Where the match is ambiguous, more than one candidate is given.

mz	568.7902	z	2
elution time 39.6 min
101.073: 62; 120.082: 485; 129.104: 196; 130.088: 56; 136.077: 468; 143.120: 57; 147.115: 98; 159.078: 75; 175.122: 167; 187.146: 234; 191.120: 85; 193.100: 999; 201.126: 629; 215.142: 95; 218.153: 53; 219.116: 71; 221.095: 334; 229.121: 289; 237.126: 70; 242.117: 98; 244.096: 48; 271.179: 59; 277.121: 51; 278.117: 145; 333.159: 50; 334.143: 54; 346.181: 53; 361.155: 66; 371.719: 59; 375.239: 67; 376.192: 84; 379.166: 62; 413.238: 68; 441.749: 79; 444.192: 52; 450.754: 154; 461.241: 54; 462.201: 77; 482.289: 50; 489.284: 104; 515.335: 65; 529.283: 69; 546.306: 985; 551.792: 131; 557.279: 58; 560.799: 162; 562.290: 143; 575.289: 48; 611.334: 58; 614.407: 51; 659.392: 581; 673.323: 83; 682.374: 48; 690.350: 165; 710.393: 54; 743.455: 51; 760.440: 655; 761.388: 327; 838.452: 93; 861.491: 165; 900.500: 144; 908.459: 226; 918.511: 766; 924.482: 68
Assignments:
101.073  immonium Q
120.082  immonium F
129.104  y1-H2O
130.088  y1-NH3
147.115  y1
201.126  a2
218.153  y2
229.121  b2
376.192  b3
461.241  y4
557.279  b5-H2O
562.290  y5
575.289  b5
673.323  y6-NH3
690.350  y6
761.388  y7
908.459  y8
Proposed sequence: DLFAQTNEAK, confident, 99%
Modified residues: none
Calculated mass: 1135.5510 Da
Mass error: +13.1 ppm
Intensity explained: 27%
Bonds covered: 7 of 9
Measured neutral mass: 1135.566 Da
Residues the ladder does not order: D1-L2, N7-E8

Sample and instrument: Digested with trypsin. Mass spectrometer: Q Exactive HF-X. Fragmentation method: HCD.